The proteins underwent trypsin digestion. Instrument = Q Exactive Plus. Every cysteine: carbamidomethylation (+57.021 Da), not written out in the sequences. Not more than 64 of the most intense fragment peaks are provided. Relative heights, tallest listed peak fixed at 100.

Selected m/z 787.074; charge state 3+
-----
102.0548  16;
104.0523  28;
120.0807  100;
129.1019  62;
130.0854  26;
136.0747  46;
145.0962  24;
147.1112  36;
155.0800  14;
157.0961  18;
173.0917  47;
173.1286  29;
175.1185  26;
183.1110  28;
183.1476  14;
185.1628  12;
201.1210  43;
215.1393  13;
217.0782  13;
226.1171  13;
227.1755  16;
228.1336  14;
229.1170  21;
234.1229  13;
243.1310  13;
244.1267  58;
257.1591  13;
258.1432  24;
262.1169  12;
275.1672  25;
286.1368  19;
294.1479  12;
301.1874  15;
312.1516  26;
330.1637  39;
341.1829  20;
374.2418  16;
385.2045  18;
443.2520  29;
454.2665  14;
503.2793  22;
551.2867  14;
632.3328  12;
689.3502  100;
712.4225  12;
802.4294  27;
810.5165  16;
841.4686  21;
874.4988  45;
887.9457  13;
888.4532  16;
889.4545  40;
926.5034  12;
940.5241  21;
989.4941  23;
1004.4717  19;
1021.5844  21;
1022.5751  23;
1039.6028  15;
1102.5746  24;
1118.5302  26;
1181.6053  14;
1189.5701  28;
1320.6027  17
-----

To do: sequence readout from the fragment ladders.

The precursor at m/z 787.074 with charge 3+ has a neutral mass of 2358.200 Da.

y-ion ladder, read starting at the C-terminus, from H2O plus a proton (19.018):
y1 147.1112: +128.0934 = K
y2 275.1672: +128.0560 = Q
y3 374.2418: +99.0746 = V
y4 503.2793: +129.0375 = E
y5 632.3328: +129.0535 = E
y6 689.3502: +57.0174 = G
y7 802.4294: +113.0792 = L/I
y8 889.4545: +87.0251 = S
y9 1004.4717: +115.0172 = D
y10 1118.5302: +114.0585 = N
y11 1189.5701: +71.0399 = A
y12 1320.6027: +131.0326 = M
The gap from the last y ion to the whole peptide (MH+) is 1038.60, which corresponds to a stretch of undetermined residues

b fragments, read from the N-terminus, starting with one proton (1.007):
b2 201.1210: +200.1137 = perhaps L/I + S, or T + V (order unknown)
b3 330.1637: +129.0427 = E
b4 443.2520: +113.0883 = L/I
b? 712.4225: +269.1705 = perhaps L/I + R (order unknown)
b? 841.4686: +129.0461 = E
b? 940.5241: +99.0555 = V
b? 1039.6028: +99.0787 = V

These singly charged ions give only part of the sequence: <gap 200.1137>EL<gap 269.1705>EVVMANDSLGEEVQK. L stands for leucine or isoleucine, which have the same mass.

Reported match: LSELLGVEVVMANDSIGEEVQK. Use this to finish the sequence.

Gap 200.1137 -> LS (200.116)
Gap 269.1705 -> LGV (269.174)
Peptide mass: 2358.199 Da (calculated).

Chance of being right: 0.99
Peak identities: 102.0548 Imm-E; 104.0523 Imm-M; 129.1019 y1-18; 130.0854 y1-17; 147.1112 y1; 157.0961 int. GV; 173.1286 a2; 183.1110 b2-18; 201.1210 b2; 227.1755 int. LL; 228.1336 int. VQ; 229.1170 int. VE; 257.1591 y2-18; 258.1432 y2-17; 275.1672 y2; 286.1368 int. GVE; 312.1516 b3-18; 330.1637 b3; 374.2418 y3; 385.2045 int. GVEV; 443.2520 b4; 503.2793 y4; 632.3328 y5; 689.3502 y6; 712.4225 b7; 802.4294 y7; 841.4686 b8; 889.4545 y8; 940.5241 b9; 1004.4717 y9; 1021.5844 b10-18; 1039.6028 b10; 1118.5302 y10; 1189.5701 y11; 1320.6027 y12